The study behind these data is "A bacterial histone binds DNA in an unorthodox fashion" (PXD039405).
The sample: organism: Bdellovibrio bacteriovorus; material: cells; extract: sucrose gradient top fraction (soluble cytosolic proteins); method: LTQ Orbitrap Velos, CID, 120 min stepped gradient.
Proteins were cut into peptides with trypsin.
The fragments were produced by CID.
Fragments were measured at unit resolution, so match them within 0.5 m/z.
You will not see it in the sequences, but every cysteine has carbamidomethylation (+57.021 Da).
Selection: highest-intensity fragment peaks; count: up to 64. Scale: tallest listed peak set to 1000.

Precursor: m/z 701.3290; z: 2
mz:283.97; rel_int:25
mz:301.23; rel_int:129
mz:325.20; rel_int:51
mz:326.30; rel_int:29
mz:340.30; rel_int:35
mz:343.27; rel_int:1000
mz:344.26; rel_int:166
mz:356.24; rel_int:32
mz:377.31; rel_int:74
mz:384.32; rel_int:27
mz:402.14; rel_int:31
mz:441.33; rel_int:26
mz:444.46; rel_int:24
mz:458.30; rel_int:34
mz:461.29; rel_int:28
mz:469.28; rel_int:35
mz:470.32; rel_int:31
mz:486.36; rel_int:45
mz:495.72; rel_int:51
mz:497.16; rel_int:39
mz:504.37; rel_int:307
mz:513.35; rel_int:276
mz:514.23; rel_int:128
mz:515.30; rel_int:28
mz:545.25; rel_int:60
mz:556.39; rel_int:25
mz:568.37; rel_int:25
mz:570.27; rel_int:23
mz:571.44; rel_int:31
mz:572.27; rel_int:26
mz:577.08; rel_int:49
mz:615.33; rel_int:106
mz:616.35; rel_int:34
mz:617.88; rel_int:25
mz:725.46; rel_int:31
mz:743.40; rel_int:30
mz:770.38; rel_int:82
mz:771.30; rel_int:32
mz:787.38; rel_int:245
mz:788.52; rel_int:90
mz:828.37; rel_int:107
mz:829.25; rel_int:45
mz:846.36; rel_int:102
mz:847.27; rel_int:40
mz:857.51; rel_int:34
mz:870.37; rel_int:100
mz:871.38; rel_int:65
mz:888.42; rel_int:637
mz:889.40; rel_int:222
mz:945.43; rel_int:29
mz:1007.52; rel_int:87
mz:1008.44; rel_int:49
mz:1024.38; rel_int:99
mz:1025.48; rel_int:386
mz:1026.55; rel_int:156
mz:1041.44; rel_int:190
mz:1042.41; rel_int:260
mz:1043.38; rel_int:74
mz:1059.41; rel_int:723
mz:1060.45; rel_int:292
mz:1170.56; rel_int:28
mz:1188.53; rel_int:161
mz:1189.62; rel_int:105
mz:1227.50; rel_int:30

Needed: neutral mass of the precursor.
1400.643 Da = 2 × (m/z − 1.00728).

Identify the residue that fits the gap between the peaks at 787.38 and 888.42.
The gap amounts to 101.04; the matching residue is threonine (T) at residue mass 101.05.

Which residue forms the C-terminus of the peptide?
Arginine [R].

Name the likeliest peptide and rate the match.
NVYHTQNSDPAR (99%)

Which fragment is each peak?
y3 343.27 | y4 458.30 | y5 545.25 | y7 787.38 | y8 888.42 | y9 1025.48 | y9++ 513.35 | y10 1188.53 | b3 377.31 | b4 514.23 | b5 615.33 | b6 743.40 | b7 857.51 | b9 1059.41 | b11 1227.50 | y3-H2O 325.20 | y7-NH3 770.38 | y8-H2O 870.37 | y9-H2O 1007.52 | y9-H2O++ 504.37 | y10-H2O 1170.56 | b4-NH3 497.16 | b6-H2O 725.46 | b9-H2O 1041.44 | b9-NH3 1042.41 | a4 486.36 | b4 isotope 515.30 | b5 isotope 616.35 | y7-NH3 isotope 771.30 | y7 isotope 788.52 | y8 isotope 889.40 | y9 isotope 1026.55 | b9-NH3 isotope 1043.38 | b9 isotope 1060.45 | y10 isotope 1189.62

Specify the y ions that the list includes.
y3, y4, y5, y7, y8, y9 and y10.

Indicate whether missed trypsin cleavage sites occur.
Missed cleavages: none.